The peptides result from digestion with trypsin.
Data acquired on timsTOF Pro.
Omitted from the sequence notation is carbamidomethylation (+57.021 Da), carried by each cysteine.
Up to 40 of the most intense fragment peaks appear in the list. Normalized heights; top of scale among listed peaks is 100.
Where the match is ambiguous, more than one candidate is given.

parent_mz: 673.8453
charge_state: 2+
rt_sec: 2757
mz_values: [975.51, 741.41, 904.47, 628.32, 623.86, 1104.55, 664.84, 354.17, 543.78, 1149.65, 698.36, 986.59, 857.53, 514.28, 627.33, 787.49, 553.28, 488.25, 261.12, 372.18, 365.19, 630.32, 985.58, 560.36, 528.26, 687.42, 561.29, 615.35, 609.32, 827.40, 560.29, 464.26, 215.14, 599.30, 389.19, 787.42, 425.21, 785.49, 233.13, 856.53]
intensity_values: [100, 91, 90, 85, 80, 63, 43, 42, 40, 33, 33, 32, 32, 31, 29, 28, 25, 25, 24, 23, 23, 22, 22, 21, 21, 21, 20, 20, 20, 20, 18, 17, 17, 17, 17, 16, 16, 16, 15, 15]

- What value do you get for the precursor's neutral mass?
  1345.676 Da, which is the difference m/z − 1.00728 multiplied by 2.

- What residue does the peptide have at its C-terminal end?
  The residue is lysine (K).

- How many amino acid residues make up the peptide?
  11 residues.

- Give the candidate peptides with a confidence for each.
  {"ELEAYINHVMK": "99%"}

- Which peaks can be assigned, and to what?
  a2 (215.14), y2-NH3 (261.12), b3-H2O (354.17), internal INH (365.19), b3 (372.18), b4-H2O (425.21), internal INHV (464.26), y8++ (488.25), y4 (514.28), internal YINH (528.26), y9-H2O++ (543.78), y10++ (609.32), y5 (628.32), p-H2O++ (664.84), y6 (741.41), y7 (904.47), y8 (975.51), y9 (1104.55)

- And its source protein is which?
  Uncharacterized protein (EDS130_LOCUS23163, A0A814TFC7, Adineta ricciae), residues 715 to 725; it is shared, with other genes numbering 3.

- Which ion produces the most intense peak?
  m/z 975.51 is due to y8, that is, the last 8 residues (AYINHVMK), charge 1+.

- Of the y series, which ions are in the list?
  y4, y5, y6, y7, y8, y9 and y10.

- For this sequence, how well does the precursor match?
  The theoretical m/z is 673.8423, which gives an error of +4.5 ppm.